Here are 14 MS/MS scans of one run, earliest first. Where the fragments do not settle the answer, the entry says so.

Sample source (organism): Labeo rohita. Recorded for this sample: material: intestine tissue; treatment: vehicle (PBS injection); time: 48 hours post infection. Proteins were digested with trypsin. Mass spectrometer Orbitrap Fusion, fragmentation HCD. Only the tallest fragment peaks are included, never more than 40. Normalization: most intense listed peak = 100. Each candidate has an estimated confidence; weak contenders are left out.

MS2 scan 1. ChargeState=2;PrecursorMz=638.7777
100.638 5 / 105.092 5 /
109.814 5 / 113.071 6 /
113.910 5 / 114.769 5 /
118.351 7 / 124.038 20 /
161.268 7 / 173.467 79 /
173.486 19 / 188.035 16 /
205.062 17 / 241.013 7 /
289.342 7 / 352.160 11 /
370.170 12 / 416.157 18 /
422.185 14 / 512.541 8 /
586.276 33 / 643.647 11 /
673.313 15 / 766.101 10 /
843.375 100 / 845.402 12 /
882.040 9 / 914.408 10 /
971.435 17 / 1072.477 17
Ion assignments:
y6 586.276
y7 673.313
y9 843.375
y9²⁺ 422.185
y10 914.408
y11 971.435
y12 1072.477
b2 205.062
b5-CH4SO 370.170
b5-H2O 416.157
Rank 1: GM[Oxidation]TGAP[Oxidation]GSP[Oxidation]GPDGK
ID confidence: less likely, 35%
Also possible: none of these - more likely than not, 65%

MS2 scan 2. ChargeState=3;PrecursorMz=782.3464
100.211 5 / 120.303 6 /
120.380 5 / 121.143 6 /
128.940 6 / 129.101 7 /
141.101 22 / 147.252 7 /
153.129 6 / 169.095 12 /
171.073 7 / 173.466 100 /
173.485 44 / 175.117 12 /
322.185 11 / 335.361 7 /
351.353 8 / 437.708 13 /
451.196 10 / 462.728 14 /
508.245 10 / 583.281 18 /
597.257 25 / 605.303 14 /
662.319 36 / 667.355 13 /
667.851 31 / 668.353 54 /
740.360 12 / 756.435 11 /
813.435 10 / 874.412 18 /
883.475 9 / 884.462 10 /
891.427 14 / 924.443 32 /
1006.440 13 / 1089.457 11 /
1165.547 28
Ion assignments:
y1 175.117
y2 322.185
y4 508.245
y5 605.303
y6 662.319
y8 891.427
y9 1006.440
b2 169.095
y8-NH3 874.412
y8-NH3²⁺ 437.708
a2 141.101
Rank 1: APPKAEEPSN[Deamidated]DDSDTQGPGEFR
ID confidence: more likely than not, 65%
Also possible: APPKAEEPSNDDSDTQGPGEFR selected as M+1 - less likely, 20%
Protein match: Ena/VASP-like protein (H4Q32_014334, A0ABQ8LTI7)
Protein's organism: Labeo rohita

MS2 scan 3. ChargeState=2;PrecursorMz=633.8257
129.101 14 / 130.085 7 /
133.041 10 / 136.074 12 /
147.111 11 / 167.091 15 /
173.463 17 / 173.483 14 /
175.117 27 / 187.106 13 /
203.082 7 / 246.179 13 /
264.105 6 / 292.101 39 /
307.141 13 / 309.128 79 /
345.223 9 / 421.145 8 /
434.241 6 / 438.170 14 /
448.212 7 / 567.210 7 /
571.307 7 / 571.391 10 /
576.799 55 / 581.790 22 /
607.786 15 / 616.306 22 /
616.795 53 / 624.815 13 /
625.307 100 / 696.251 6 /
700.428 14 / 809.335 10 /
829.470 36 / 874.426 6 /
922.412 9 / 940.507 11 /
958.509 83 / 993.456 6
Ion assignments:
y1 175.117
y3 345.223
y5 571.391
y6 700.428
y7 829.470
y8 958.509
y9²⁺ 576.799
b2 309.128
b3 438.170
b4 567.210
b5 696.251
b6 809.335
b7 922.412
b8 993.456
y8-H2O 940.507
b2-NH3 292.101
b3-NH3 421.145
prec-H2O²⁺ 624.815
prec-NH3²⁺ 625.307
Rank 1: NH[Carbamidomethyl]EEELLAVR
ID confidence: more likely than not, 75%
Also possible: none of these - less likely, 25%

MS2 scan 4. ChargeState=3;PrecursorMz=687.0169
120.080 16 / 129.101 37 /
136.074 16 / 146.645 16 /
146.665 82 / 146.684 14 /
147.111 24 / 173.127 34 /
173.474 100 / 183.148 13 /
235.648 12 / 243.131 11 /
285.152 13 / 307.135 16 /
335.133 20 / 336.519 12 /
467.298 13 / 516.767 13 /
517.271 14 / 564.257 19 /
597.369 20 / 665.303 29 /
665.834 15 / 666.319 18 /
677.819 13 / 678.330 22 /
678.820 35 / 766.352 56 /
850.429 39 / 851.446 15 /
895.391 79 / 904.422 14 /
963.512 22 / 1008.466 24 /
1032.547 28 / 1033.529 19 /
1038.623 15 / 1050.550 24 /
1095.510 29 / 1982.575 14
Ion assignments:
y1 147.111
y5 564.257
y6 665.303
y7 766.352
y8 895.391
y9 1008.466
y10 1095.510
b4 467.298
b9 850.429
b10 963.512
b11 1050.550
y1-H2O 129.101
b11-H2O 1032.547
b11-NH3 1033.529
b11-H2O²⁺ 516.767
b11-NH3²⁺ 517.271
b18-NH3²⁺ 904.422
int. IE 243.131
Rank 1: KPIQPGN[Deamidated]GGISIETTENSSK selected as M+1
ID confidence: highly likely, 90%
Bonds covered: 9 of 19
Order taken from the database: K1-Q4, P5-G9, E16-S19

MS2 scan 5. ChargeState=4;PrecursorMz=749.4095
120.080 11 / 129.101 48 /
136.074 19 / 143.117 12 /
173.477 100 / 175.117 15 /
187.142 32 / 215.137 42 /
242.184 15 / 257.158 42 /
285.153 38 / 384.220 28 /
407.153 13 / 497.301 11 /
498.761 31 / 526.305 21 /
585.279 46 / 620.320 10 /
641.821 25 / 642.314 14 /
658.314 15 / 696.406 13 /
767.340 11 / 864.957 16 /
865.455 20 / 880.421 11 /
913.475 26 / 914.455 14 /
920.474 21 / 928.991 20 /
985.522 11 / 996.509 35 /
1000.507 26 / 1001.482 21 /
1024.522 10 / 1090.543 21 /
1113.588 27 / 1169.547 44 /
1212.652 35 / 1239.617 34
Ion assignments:
y1 175.117
y4 526.305
y6 696.406
y11 1239.617
y11²⁺ 620.320
y15²⁺ 864.957
y16²⁺ 928.991
y17²⁺ 985.522
b2 242.184
b9 1024.522
y16-NH3²⁺ 920.474
b19-NH3²⁺ 1090.543
immonium F 120.080
y15²⁺+i 865.455
Rank 1: LKDQPVTNQLQFTLKPTEDTGLTIHR selected as M+1
ID confidence: highly likely, 90%
Bonds covered: 8 of 25
Protein match: von Willebrand factor A domain-containing 5A-like protein (ROHU_026883, A0A498MDM8)
Protein's organism: Labeo rohita
Order taken from the database: L1-K2, D3-Q9, F12-K15, P16-T20, G21-L22, T23-H25

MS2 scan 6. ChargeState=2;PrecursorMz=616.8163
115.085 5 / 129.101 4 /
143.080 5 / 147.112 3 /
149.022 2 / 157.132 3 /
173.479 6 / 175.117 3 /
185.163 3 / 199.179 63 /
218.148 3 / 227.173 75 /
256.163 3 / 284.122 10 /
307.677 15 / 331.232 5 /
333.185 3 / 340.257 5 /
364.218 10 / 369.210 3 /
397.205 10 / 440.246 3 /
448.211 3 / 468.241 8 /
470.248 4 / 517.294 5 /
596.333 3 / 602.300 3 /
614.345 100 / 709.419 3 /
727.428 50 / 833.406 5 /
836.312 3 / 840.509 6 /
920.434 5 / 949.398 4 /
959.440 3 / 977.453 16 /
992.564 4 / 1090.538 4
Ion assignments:
y1 175.117
y3 333.185
y4 448.211
y8 833.406
y9 920.434
y10 977.453
y11 1090.538
b1 143.080
b2 256.163
y10-H2O 959.440
a1 115.085
Rank 1: [Carbamyl]-VIGSGTNLDSAR
ID confidence: about even, 40%
Also possible: none of these - about even, 60%

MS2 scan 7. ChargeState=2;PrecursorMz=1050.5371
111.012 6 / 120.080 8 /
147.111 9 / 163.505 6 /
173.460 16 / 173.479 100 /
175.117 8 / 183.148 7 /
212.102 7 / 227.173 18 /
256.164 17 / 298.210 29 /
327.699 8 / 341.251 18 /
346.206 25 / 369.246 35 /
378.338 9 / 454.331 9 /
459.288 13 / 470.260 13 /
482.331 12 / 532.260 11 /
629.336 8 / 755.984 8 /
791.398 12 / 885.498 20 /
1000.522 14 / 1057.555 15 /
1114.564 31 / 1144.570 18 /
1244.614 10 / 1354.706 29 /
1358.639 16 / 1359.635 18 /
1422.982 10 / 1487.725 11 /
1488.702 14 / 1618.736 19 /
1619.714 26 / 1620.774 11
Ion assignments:
y1 147.111
y4 346.206
y5 459.288
y9 885.498
y10 1000.522
y11 1057.555
y12 1114.564
y14 1358.639
y16 1618.736
b2 227.173
b3 298.210
b4 369.246
b5 482.331
a4 341.251
a5 454.331
int. LAA 256.164
y14+i 1359.635
Rank 1: LLAALMEDEGGN[Deamidated]GQQLLGAAK
ID confidence: almost certain, 98%
Bonds covered: 12 of 20
Protein match: Talin-1 isoform X1 (ROHU_010429, A0A498LW71)
Protein's organism: Labeo rohita
Order taken from the database: M6-E7, D8-E9, G13-L16, G18-A20

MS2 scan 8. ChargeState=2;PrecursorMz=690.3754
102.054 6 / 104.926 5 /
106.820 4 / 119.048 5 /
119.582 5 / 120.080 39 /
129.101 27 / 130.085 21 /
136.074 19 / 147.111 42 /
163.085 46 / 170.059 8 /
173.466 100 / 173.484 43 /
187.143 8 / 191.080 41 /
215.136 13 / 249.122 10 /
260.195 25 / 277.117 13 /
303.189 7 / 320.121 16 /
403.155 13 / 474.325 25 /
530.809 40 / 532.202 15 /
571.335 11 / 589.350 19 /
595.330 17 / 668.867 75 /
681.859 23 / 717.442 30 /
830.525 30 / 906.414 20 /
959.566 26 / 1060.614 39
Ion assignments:
y1 147.111
y2 260.195
y4 474.325
y5 589.350
y6 717.442
y7 830.525
y8 959.566
y9 1060.614
y9²⁺ 530.809
y10²⁺ 595.330
b1 191.080
b2 320.121
b7 906.414
y1-H2O 129.101
y1-NH3 130.085
y5-H2O 571.335
b3-H2O 403.155
b4-H2O 532.202
a1 163.085
prec-NH3²⁺ 681.859
int. IT-CO 187.143
int. IT 215.136
immonium E 102.054
immonium F 120.080
Rank 1: [Carbamyl]-FETELKDITLK
ID confidence: highly likely, 90%
Bonds covered: 9 of 10
Protein match: Myosin-11-like isoform X1 (ROHU_015601, A0A498NNZ3)
Protein's organism: Labeo rohita
Order taken from the database: I8-T9

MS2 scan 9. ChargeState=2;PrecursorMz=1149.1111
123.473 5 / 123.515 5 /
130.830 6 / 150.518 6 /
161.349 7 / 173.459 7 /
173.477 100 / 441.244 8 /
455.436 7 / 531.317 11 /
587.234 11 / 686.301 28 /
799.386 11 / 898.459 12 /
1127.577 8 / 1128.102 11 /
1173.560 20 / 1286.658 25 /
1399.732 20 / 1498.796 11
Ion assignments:
y4 531.317
y11 1173.560
y12 1286.658
y13 1399.732
y14 1498.796
b5 587.234
b6 686.301
b7 799.386
b8 898.459
Rank 1: [Carbamyl]-EGTQQVLVLITGGPSQDEVKR
ID confidence: about even, 40%
Also possible: none of these - about even, 60%

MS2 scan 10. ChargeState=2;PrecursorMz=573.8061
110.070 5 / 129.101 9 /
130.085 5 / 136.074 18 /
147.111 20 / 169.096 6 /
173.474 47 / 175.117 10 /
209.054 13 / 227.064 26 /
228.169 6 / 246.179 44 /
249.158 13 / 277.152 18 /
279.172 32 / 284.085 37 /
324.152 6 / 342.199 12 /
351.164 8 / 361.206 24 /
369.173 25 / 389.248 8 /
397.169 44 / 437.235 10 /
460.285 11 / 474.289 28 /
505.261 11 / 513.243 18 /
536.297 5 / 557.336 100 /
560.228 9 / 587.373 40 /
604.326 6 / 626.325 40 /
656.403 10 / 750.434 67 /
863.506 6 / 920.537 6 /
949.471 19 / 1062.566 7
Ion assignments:
y1 147.111
y2 246.179
y3 361.206
y4 474.289
y5 587.373
y6 750.434
y8 920.537
b2 227.064
b3 284.085
b4 397.169
b5 560.228
y1-H2O 129.101
y1-NH3 130.085
y2-H2O 228.169
b2-H2O 209.054
a4 369.173
int. LY-CO 249.158
int. LY 277.152
int. LID 342.199
int. YLID 505.261
immonium Y 136.074
Rank 1: EN[Ammonia-loss]GLYLIDVK
ID confidence: more likely than not, 75%
Also possible: none of these - less likely, 25%

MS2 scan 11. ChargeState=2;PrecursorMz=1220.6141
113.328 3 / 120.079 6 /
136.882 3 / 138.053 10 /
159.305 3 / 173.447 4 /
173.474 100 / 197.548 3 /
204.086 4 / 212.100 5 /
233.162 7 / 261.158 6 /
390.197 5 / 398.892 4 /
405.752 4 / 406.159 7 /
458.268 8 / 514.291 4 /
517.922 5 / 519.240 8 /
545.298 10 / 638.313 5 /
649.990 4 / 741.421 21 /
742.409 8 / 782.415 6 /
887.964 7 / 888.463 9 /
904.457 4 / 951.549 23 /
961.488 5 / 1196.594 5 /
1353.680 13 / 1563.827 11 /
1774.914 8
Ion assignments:
y4 458.268
y5 545.298
y7 741.421
y9 951.549
y13 1353.680
y15 1563.827
y15²⁺ 782.415
y17 1774.914
y17²⁺ 887.964
y18²⁺ 961.488
b2 261.158
b3 390.197
b4 519.240
a2 233.162
int. PN 212.100
int. EEF 406.159
immonium F 120.079
y17²⁺+i 888.463
Rank 1: FLEEFPNPLGTEDPLPVSPVSR
ID confidence: highly likely, 90%
Bonds covered: 10 of 21
Order taken from the database: F1-L2, P6-N7, P8-L9, G10-D13, P14-L15, P16-V17, P19-R22

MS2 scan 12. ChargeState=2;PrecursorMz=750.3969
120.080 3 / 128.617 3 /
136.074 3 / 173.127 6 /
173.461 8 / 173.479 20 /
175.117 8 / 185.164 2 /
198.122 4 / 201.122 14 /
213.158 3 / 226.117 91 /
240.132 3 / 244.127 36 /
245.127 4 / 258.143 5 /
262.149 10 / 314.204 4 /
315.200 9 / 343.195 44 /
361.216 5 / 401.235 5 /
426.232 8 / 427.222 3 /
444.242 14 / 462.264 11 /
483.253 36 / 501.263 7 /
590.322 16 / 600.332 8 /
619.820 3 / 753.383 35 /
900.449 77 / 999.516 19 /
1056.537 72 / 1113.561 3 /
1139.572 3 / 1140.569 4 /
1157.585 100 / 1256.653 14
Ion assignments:
y1 175.117
y2 262.149
y3 361.216
y4 462.264
y5 590.322
y6 753.383
y7 900.449
y8 999.516
y9 1056.537
y10 1157.585
y11 1256.653
b2 244.127
b3 343.195
b4 444.242
b5 501.263
b6 600.332
b10 1139.572
y10-NH3 1140.569
y11-H2O²⁺ 619.820
b2-H2O 226.117
b4-H2O 426.232
b5-H2O 483.253
a3 315.200
int. VT-CO 173.127
int. LV-CO 185.164
int. VT 201.122
int. LV 213.158
int. VTG-H2O 240.132
int. VTG 258.143
int. LVT 314.204
immonium F 120.080
immonium Y 136.074
Rank 1: [Carbamyl]-SLVTGVFYQTVSR
ID confidence: highly likely, 90%
Bonds covered: 11 of 12
Protein match: Tryptophan 2,3-dioxygenase (TDO2, A0A498NRY6)
Protein's organism: Labeo rohita
Order taken from the database: S1-L2

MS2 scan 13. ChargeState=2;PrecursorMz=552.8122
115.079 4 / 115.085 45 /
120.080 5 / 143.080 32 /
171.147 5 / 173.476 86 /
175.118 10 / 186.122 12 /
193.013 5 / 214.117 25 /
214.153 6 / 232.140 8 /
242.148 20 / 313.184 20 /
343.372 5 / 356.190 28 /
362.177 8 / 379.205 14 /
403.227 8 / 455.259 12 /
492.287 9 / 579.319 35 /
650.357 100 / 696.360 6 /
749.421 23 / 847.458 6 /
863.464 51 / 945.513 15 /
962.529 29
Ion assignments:
y1 175.118
y2 232.140
y3 379.205
y4 492.287
y5 579.319
y6 650.357
y7 749.421
y8 863.464
y9 962.529
b1 143.080
b2 242.148
b3 356.190
b4 455.259
y3-NH3 362.177
y9-NH3 945.513
a1 115.085
a2 214.153
int. VN-CO 186.122
int. VN 214.117
int. VNV 313.184
immonium F 120.080
Rank 1: [Carbamyl]-VVNVASIFGR
ID confidence: highly likely, 85%
Also possible: none of these - less likely, 15%
Bonds covered: 9 of 9
Order taken from the database: none

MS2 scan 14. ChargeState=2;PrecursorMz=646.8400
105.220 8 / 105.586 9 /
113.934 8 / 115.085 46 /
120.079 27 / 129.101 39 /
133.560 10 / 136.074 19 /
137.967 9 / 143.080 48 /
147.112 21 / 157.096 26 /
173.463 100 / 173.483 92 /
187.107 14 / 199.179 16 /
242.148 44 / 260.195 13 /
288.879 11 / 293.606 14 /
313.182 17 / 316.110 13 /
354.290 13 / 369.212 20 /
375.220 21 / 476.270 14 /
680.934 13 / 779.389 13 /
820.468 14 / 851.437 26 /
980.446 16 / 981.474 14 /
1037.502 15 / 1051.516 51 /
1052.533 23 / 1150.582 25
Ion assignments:
y1 147.112
y2 260.195
y3 375.220
y4 476.270
y7 851.437
y9 1051.516
y10 1150.582
b1 143.080
b2 242.148
b3 313.182
y1-H2O 129.101
a1 115.085
int. AED 316.110
immonium F 120.079
Rank 1: [Carbamyl]-VVAEDFLTDIK
ID confidence: highly likely, 85%
Also possible: none of these - less likely, 15%
Bonds covered: 8 of 10
Order taken from the database: D5-L7